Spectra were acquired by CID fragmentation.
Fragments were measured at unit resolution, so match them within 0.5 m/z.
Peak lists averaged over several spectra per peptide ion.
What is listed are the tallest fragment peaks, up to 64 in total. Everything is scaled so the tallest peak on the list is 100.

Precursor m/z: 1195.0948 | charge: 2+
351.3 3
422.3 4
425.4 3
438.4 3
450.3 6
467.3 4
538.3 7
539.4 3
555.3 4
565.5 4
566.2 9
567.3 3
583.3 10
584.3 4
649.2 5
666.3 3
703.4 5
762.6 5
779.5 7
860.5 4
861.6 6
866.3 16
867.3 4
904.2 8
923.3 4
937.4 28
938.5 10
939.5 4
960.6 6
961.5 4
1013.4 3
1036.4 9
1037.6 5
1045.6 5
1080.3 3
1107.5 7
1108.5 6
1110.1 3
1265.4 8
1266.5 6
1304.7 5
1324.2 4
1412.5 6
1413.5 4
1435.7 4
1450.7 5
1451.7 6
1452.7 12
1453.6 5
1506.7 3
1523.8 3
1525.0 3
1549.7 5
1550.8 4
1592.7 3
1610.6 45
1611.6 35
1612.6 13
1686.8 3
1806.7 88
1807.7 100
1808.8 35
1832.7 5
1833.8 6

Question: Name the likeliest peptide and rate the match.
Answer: AVQNGIPVPTFSAAVAYYDSYR
Confidence in the match: 99%

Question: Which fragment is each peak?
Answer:
703.4 → y5
866.3 → y6 +Y
937.4 → y7 +A
1036.4 → y8 +V
1265.4 → y11 +SAA
1412.5 → y12 +F
1610.6 → y14 +PT
1806.7 → y16 +PV
1110.1 → y20(2+)
583.3 → b6
779.5 → b8 +PV
1452.7 → b15
1523.8 → b16 +A
1686.8 → b17 +Y
1592.7 → y14-H2O
566.2 → b6-NH3
1435.7 → b15-NH3
1506.7 → b16-NH3
555.3 → a6
567.3 → b6-NH3 iso1
584.3 → b6 iso1
867.3 → y6 iso1
938.5 → y7 iso1
1037.6 → y8 iso1
1266.5 → y11 iso1
1413.5 → y12 iso1
1453.6 → b15 iso1
1525.0 → b16 iso1
1611.6 → y14 iso1
1807.7 → y16 iso1

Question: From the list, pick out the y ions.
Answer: y5, y6, y7, y8, y11, y12, y14, y16 and y20.

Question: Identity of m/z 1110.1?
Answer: The signal at m/z 1110.1 is annotated y20(2+): the last 20 residues (QNGIPVPTFSAAVAYYDSYR), charge 2+.

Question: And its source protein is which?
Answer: 6-phosphogluconate dehydrogenase, decarboxylating (gnd, P00350), residues 411 to 432.

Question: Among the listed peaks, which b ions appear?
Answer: b6, b8, b15, b16 and b17.